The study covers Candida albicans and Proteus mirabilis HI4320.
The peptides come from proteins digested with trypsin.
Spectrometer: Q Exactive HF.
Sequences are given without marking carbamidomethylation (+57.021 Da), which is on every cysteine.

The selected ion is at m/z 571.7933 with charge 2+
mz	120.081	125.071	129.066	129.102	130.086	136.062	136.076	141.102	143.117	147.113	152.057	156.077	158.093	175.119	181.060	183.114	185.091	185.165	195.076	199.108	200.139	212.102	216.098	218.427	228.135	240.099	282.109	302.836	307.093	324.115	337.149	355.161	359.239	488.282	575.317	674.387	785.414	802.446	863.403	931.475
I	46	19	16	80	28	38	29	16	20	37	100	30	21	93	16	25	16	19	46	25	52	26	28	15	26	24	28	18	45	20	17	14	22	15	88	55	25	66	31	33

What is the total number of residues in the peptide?
It has 10 residues.

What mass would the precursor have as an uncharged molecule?
Evaluating 2 × (m/z − 1.00728) gives 1141.572 Da.

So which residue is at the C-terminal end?
Arginine, R.

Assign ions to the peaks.
y1 = 175.12 | y3 = 359.24 | y4 = 488.28 | y5 = 575.32 | y6 = 674.39 | y7 = 802.45 | y8 = 931.48 | b2 = 212.10 | y1-NH3 = 158.09 | y7-NH3 = 785.41 | b2-NH3 = 195.08 | b3-NH3 = 324.12 | internal-PEQ-H2O = 337.15 | internal-PEQ = 355.16

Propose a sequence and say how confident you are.
NPEQVSEALR
Estimated confidence: 99%

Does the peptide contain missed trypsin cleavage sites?
Zero missed sites.

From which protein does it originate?
Gluconate utilization system Gnt-I transcriptional repressor (LacI-family transcriptional regulator) (gntR, B4EY42, Proteus mirabilis), residues 28 to 37.

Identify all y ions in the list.
y1, y3, y4, y5, y6, y7 and y8.

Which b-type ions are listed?
b2.